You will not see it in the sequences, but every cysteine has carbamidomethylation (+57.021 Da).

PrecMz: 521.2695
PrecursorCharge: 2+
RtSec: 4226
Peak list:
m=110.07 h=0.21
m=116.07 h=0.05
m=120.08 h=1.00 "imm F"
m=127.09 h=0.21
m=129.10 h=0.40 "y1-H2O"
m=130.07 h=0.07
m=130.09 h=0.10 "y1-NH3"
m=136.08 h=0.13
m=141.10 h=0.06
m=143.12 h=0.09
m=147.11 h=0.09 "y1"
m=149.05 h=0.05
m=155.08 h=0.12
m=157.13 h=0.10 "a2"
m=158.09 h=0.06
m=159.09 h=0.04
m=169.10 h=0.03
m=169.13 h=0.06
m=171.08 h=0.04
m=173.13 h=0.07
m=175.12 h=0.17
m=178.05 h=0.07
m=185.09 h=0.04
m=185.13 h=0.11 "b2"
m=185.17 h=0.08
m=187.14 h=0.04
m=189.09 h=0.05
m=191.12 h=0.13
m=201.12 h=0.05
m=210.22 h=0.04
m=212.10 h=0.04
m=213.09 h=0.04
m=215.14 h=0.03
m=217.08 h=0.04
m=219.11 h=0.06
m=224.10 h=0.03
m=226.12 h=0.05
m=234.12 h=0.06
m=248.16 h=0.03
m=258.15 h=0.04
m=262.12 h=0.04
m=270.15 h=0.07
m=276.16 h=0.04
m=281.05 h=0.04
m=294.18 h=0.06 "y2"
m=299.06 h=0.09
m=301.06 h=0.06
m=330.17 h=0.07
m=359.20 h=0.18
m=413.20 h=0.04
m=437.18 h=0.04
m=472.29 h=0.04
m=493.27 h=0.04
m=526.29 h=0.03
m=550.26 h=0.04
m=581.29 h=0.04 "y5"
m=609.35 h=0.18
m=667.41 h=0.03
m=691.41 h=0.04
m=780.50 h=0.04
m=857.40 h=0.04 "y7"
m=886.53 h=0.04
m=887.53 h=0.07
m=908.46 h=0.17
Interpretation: LAEFGTEFK
Est. probability: 0.95
Next best: n/a
Modifications: none
Molecular formula: C49H72N10O15
Calculated monoisotopic mass: 1040.5179 Da
Error: +6.3 ppm
Protein match: Bis(monoacylglycero)phosphate synthase CLN5 (Cln5, Q3UMW8)
Precursor neutral mass: 1040.524 Da
Order not fixed by the main ion series: L1-A2, E3-F4, G5-E7

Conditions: Derived from Mus musculus. Recorded for this sample: strain: C57BL/6J; material: isolated lung alveolar type 2 cells; genotype: wild type (WT/CreERT). The proteins had been digested by trypsin. Precursors were fragmented using HCD; instrument: Q Exactive HF.